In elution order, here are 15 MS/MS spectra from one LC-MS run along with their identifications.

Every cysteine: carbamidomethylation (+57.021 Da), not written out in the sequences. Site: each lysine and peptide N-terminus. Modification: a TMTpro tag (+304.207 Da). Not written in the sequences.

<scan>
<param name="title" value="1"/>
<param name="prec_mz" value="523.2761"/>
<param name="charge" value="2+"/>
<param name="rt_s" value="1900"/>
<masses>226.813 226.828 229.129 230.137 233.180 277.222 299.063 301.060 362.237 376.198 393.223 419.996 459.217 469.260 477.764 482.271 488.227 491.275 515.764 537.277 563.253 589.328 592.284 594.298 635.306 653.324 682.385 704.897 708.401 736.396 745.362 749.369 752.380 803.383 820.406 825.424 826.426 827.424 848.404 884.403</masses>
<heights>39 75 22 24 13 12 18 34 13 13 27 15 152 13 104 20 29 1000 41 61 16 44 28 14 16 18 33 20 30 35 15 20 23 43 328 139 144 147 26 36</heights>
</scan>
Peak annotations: 393.223 (y3+ +FAR), 537.277 (y5+ +GS), 362.237 (b1+ +G), 653.324 (b4+ +M[+15.9949]GS), 229.129 (y2-NH3+), 376.198 (y3-NH3+), 589.328 (b4-CH4SO+), 635.306 (b4-H2O+), 736.396 (b5-CH4SO+), 491.275 (p-CH4SO++)
ID: GM[+15.9949]GSFAR (confidence 90%)
Monoisotopic mass: 1044.5347 Da
From protein: NADH dehydrogenase I chain L (nuoL, Q6MGN6)

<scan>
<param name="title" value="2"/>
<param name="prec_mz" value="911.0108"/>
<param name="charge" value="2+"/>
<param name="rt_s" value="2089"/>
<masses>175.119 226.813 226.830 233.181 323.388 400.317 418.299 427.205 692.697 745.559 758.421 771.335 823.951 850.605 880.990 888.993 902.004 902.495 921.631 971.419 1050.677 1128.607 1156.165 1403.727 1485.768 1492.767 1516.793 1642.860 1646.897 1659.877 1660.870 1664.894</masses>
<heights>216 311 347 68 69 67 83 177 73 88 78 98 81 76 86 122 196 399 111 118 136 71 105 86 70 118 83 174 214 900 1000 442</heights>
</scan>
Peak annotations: 175.119 (y1+ +R), 427.205 (y3+ +HD), 771.335 (y6+ +TNE), 971.419 (y8+ +AE), 1403.727 (y9+ +K), 418.299 (b1+ +L), 850.605 (b2+ +K), 921.631 (b3+ +A), 1050.677 (b4+ +E), 1646.897 (b9+), 823.951 (b9++), 902.004 (p-H2O++), 902.495 (p-NH3++)
ID: LKAETNEHDR (confidence 99%)
Monoisotopic mass: 1820.0038 Da
From protein: Uncharacterized protein (Bd2697, Q6MJS2)

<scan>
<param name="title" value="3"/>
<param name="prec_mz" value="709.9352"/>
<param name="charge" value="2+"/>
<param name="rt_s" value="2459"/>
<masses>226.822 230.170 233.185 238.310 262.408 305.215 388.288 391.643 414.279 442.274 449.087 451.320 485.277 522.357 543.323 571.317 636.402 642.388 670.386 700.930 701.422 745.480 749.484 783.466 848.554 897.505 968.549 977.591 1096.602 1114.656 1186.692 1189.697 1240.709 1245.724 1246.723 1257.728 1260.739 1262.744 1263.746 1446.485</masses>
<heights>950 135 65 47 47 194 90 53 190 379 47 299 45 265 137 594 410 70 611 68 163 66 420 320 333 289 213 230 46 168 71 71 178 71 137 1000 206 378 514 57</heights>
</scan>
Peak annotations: 451.320 (y1+ +K), 522.357 (y2+ +A), 636.402 (y3+ +N), 749.484 (y4+ +L), 848.554 (y5+ +V), 977.591 (y6+ +E), 442.274 (b1+ +H), 571.317 (b2+ +E), 670.386 (b3+ +V), 783.466 (b4+ +L), 897.505 (b5+ +N), 968.549 (b6+ +A), 414.279 (a1+), 543.323 (a2+), 642.388 (a3+), 700.930 (p-H2O++), 701.422 (p-NH3++), 305.215 (whole tag)
ID: HEVLNAK (confidence 99%)
Monoisotopic mass: 1417.8538 Da
From protein: Protein translocase subunit SecA (secA, Q6MR29)

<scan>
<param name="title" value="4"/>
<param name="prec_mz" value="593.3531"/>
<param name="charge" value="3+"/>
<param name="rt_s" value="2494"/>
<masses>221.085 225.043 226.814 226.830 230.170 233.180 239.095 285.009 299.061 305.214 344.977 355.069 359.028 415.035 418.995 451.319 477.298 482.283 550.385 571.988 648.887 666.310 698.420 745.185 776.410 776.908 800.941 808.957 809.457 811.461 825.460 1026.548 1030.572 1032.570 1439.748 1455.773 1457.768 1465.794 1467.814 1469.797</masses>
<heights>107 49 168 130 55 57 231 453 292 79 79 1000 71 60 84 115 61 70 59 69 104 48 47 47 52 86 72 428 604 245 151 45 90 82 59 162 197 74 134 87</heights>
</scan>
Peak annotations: 482.283 (y4+), 825.460 (y7+ +LTE), 477.298 (b3++ +KTD), 648.887 (b6++ +LTE), 698.420 (b7++ +V), 305.214 (whole tag)
ID: KTDLTEVHAR (confidence 90%)
Monoisotopic mass: 1777.0343 Da
From protein: Homoserine kinase (thrB, Q6MLG6)

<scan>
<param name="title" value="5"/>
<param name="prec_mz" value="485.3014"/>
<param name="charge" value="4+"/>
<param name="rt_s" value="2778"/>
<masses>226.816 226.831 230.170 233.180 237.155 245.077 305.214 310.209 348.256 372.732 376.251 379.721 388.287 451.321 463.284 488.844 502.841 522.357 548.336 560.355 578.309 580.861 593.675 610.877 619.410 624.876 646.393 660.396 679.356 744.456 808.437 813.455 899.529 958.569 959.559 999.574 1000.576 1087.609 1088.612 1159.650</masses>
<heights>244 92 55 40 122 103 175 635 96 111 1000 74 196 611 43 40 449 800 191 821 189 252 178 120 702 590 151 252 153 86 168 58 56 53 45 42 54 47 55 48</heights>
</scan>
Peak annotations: 451.321 (y1+ +K), 522.357 (y2+ +A), 619.410 (y3+ +P), 310.209 (y3++), 376.251 (b1+ +A), 502.841 (b4++ +PVK), 560.355 (b5++ +D), 624.876 (b6++ +E), 660.396 (b7++ +A), 348.256 (a1+), 245.077 (internal DE), 548.336 (internal KD), 744.456 (internal PVKD), 305.214 (whole tag)
ID: APVKDEAPAK (confidence 99%)
Monoisotopic mass: 1937.1767 Da
From protein: Endonuclease/exonuclease/phosphatase domain-containing protein (Bd2360, Q6MKM8)

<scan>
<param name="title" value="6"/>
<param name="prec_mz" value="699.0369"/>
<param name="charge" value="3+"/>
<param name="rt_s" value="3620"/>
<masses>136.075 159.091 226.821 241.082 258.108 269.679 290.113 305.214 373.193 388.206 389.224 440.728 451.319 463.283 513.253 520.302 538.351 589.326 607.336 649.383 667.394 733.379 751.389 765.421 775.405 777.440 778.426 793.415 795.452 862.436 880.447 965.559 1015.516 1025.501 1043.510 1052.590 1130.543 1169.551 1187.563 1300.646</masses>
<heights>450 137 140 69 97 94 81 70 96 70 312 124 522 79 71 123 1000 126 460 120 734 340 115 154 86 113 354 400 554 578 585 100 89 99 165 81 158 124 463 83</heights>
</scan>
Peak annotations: 451.319 (y1+ +K), 538.351 (y2+ +S), 269.679 (y2++), 667.394 (y3+ +E), 795.452 (y4+ +Q), 965.559 (y6+ +GI), 1052.590 (y7+ +S), 463.283 (b2+ +GT), 520.302 (b3+ +G), 607.336 (b4+ +S), 793.415 (b5+ +W), 880.447 (b6+ +S), 1043.510 (b7+ +Y), 1130.543 (b8+ +S), 1187.563 (b9+ +G), 1300.646 (b10+ +I), 649.383 (y3-H2O+), 777.440 (y4-H2O+), 778.426 (y4-NH3+), 389.224 (y4-H2O++), 589.326 (b4-H2O+), 775.405 (b5-H2O+), 862.436 (b6-H2O+), 1025.501 (b7-H2O+), 1169.551 (b9-H2O+), 765.421 (a5+), 1015.516 (a7+), 258.108 (internal QE), 136.075 (Imm-Y), 159.091 (Imm-W), 305.214 (whole tag)
ID: GTGSWSYSGIQESK (confidence 99%)
Monoisotopic mass: 2094.0879 Da
From protein: Uncharacterized protein (Bd0498, Q6MQH0)

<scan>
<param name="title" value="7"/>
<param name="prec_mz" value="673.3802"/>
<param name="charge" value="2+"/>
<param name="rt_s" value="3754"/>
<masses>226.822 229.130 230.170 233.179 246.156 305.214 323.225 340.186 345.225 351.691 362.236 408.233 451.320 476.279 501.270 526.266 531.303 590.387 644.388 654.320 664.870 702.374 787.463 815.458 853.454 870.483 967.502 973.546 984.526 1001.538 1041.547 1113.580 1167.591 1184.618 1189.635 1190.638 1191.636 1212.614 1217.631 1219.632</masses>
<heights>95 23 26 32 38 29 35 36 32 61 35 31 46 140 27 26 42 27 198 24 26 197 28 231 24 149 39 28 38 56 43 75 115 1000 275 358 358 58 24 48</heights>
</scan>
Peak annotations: 246.156 (y2+ +AR), 345.225 (y3+ +V), 531.303 (y4+ +W), 644.388 (y5+ +L), 870.483 (y7+ +PE), 984.526 (y8+ +N), 362.236 (b1+ +G), 476.279 (b2+ +N), 702.374 (b4+ +PE), 815.458 (b5+ +L), 1001.538 (b6+ +W), 229.130 (y2-NH3+), 853.454 (y7-NH3+), 967.502 (y8-NH3+), 787.463 (a5+), 973.546 (a6+), 664.870 (p-NH3++), 340.186 (internal PEL), 526.266 (internal PELW), 305.214 (whole tag)
ID: GNPELWVAR (confidence 99%)
Monoisotopic mass: 1344.7475 Da
From protein: Large ribosomal subunit protein uL16 (rplP, Q6MJ21)

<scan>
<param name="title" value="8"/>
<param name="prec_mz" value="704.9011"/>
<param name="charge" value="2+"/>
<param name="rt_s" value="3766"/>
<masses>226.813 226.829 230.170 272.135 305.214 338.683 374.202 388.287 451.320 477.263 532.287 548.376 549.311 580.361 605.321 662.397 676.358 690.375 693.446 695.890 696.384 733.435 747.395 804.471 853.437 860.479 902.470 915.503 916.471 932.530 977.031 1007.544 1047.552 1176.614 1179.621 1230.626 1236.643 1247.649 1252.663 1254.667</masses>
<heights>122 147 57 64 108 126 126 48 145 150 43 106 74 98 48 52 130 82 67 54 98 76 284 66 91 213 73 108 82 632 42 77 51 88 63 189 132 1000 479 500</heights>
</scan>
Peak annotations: 549.311 (y4+), 662.397 (y5+ +L), 733.435 (y6+ +A), 804.471 (y7+ +A), 932.530 (y8+ +Q), 1047.552 (y9+ +D), 477.263 (b2+ +GD), 605.321 (b3+ +Q), 676.358 (b4+ +A), 747.395 (b5+ +A), 860.479 (b6+ +L), 1007.544 (b7+ +F), 272.135 (y2-NH3+), 532.287 (y4-NH3+), 915.503 (y8-NH3+), 695.890 (p-H2O++), 696.384 (p-NH3++), 305.214 (whole tag)
ID: GDQAALFLNR (confidence 90%)
Monoisotopic mass: 1407.7795 Da
From protein: Replication restart protein PriA (priA, Q6MGZ0)

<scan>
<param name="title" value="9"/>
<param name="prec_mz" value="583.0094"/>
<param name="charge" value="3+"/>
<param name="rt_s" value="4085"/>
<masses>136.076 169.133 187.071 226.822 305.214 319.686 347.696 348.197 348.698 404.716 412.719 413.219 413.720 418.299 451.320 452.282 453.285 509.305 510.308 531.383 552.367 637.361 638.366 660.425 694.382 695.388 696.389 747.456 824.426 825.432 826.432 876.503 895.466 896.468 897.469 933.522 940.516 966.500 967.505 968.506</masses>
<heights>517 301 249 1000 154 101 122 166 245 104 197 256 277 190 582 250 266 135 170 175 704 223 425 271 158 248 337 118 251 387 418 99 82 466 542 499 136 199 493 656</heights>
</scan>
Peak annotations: 451.320 (y1+ +K), 552.367 (y2+ +T), 418.299 (b1+ +I), 531.383 (b2+ +L), 660.425 (b3+ +E), 747.456 (b4+ +S), 876.503 (b5+ +E), 933.522 (b6+ +G), 136.076 (Imm-Y), 305.214 (whole tag)
ID: ILESEGYVTK (confidence 99%)
Monoisotopic mass: 1746.0060 Da
From protein: Putative transcriptional regulator PhoB-like (Bd0374, Q6MQT6)

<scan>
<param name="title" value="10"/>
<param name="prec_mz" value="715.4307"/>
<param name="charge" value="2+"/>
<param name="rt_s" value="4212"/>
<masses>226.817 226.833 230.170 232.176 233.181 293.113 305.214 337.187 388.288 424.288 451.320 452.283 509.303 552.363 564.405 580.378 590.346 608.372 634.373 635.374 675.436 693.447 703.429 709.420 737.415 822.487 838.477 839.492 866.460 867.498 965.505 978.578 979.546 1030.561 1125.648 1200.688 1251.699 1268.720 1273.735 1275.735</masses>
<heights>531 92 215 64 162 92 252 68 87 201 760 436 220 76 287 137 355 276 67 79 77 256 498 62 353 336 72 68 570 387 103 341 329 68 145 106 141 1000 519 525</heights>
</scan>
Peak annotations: 451.320 (y1+ +K), 564.405 (y2+ +L), 693.447 (y3+ +E), 822.487 (y4+ +E), 978.578 (y6+ +GV), 452.283 (b1+ +F), 509.303 (b2+ +G), 608.372 (b3+ +V), 737.415 (b4+ +E), 866.460 (b5+ +E), 979.546 (b6+ +L), 675.436 (y3-H2O+), 424.288 (a1+), 580.378 (a3+), 709.420 (a4+), 305.214 (whole tag)
ID: FGVEELK (confidence 99%)
Monoisotopic mass: 1428.8474 Da
From protein: Acetyltransferase (Bd0335, Q6MQW7)

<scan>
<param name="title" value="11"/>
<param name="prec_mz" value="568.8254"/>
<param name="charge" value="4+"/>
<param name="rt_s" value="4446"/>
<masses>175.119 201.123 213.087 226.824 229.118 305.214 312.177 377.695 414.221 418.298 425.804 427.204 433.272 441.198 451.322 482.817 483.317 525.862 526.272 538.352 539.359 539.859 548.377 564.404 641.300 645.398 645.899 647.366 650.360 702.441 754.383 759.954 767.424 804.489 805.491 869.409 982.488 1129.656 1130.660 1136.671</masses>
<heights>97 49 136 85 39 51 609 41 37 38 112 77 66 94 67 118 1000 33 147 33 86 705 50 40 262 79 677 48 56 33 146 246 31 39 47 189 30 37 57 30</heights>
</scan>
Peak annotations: 175.119 (y1+ +R), 312.177 (y2+ +H), 427.204 (y3+ +D), 526.272 (y4+ +V), 641.300 (y5+ +D), 754.383 (y6+ +L), 377.695 (y6++), 869.409 (y7+ +D), 982.488 (y8+ +I), 418.298 (b1+ +L), 425.804 (b2++ +K), 483.317 (b3++ +D), 539.859 (b4++ +L), 645.899 (b6++ +PD), 702.441 (b7++ +I), 759.954 (b8++ +D), 201.123 (internal DL-CO), 213.087 (internal PD), 229.118 (internal DL), 441.198 (internal DLPD), 305.214 (whole tag)
ID: LKDLPDIDLDVDHR (confidence 99%)
Monoisotopic mass: 2271.2720 Da
From protein: Putative exonuclease (Bd3140, Q6MIL5)

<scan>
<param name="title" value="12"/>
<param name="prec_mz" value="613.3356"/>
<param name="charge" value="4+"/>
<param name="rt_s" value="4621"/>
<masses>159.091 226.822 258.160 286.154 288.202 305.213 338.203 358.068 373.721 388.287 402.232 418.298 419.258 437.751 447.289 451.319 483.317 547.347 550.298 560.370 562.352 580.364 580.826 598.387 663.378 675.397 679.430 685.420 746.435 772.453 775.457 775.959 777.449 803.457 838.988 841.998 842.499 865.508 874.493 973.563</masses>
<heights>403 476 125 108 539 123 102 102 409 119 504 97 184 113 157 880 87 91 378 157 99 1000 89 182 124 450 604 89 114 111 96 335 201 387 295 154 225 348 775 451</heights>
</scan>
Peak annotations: 451.319 (y1+ +K), 598.387 (y2+ +F), 685.420 (y3+ +S), 772.453 (y4+ +S), 419.258 (b1+ +N), 550.298 (b2+ +M), 663.378 (b3+ +I), 305.213 (whole tag)
ID: NMISTAEGIEVTQSSFK (confidence 90%)
Monoisotopic mass: 2449.3020 Da
From protein: Uncharacterized protein (Bd2361, Q6MKM7)

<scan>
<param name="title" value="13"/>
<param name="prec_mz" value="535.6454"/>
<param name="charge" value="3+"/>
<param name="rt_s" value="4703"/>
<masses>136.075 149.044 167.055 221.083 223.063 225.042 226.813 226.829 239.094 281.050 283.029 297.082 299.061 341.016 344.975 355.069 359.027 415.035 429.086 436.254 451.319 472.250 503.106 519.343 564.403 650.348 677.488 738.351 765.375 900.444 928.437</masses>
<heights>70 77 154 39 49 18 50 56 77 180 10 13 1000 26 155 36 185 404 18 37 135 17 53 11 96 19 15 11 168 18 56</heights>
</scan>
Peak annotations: 451.319 (y1+ +K), 564.403 (y2+ +L), 677.488 (y3+ +L), 436.254 (b1+ +M), 650.348 (b3+ +VD), 765.375 (b4+ +D), 928.437 (b5+ +Y), 900.444 (a5+), 136.075 (Imm-Y)
ID: MVDDYLLK (confidence 99%)
Monoisotopic mass: 1603.9141 Da
From protein: ABC-type transporter, periplasmic component (Bd0597, Q6MQ83)

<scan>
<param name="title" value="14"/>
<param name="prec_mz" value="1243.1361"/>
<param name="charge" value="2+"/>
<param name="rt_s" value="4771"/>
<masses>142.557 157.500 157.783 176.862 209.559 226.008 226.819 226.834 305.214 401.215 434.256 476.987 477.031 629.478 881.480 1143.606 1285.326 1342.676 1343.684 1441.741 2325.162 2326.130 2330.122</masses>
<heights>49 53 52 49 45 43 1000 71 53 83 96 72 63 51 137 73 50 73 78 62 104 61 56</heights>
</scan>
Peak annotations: 401.215 (y3+ +PER), 1342.676 (y12+), 1441.741 (y13+ +V), 434.256 (b1+ +E), 881.480 (b5+), 1143.606 (b7+ +YV), 305.214 (whole tag), 1343.684 (y12+ iso1)
ID: EYGLNYVTWSSPVQGVPER (confidence 90%)
Monoisotopic mass: 2484.2610 Da
From protein: GMP synthase [glutamine-hydrolyzing] (guaA, Q6MLD2)

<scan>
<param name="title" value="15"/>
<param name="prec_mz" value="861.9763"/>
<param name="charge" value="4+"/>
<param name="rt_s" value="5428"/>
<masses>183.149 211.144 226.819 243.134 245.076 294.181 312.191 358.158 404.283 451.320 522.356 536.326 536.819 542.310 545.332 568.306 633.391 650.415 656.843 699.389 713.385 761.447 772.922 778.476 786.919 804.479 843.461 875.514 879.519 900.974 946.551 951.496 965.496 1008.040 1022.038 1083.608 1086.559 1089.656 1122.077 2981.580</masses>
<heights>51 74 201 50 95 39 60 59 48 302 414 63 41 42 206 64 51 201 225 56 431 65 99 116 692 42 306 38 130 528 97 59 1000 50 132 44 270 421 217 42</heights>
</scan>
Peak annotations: 451.320 (y1+ +K), 522.356 (y2+ +A), 650.415 (y3+ +Q), 778.476 (y4+ +Q), 879.519 (y5+ +T), 1089.656 (y7+ +PL), 545.332 (y7++), 404.283 (b1+ +V), 804.479 (b5+), 875.514 (b6+ +A), 946.551 (b7+ +A), 1083.608 (b8+ +H), 542.310 (b8++), 656.843 (b11++ +GGD), 713.385 (b12++ +L), 786.919 (b13++ +F), 843.461 (b14++ +L), 900.974 (b15++ +D), 965.496 (b16++ +E), 1022.038 (b17++ +I), 1086.559 (b18++ +E), 1122.077 (b19++ +A), 633.391 (y3-NH3+), 761.447 (y4-NH3+), 536.326 (y7-H2O++), 536.819 (y7-NH3++), 183.149 (internal LP-CO), 211.144 (internal LP), 243.134 (internal EI), 245.076 (internal DE), 294.181 (internal PLT-H2O), 312.191 (internal PLT), 358.158 (internal LDE), 568.306 (internal PLTQQ)
ID: VGLTEAAHGGDLFLDEIEALPLTQQAK (confidence 99%)
Monoisotopic mass: 3443.8797 Da
From protein: Transcriptional regulator (dctD, Q6MJ90)

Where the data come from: Taxon: Bdellovibrio bacteriovorus HD100. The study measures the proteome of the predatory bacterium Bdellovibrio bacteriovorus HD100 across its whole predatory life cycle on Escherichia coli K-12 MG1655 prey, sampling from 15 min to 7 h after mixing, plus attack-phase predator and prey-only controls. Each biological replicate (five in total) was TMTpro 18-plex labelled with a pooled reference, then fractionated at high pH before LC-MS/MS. The digesting enzyme was trypsin. MS/MS acquired on Orbitrap Fusion Lumos.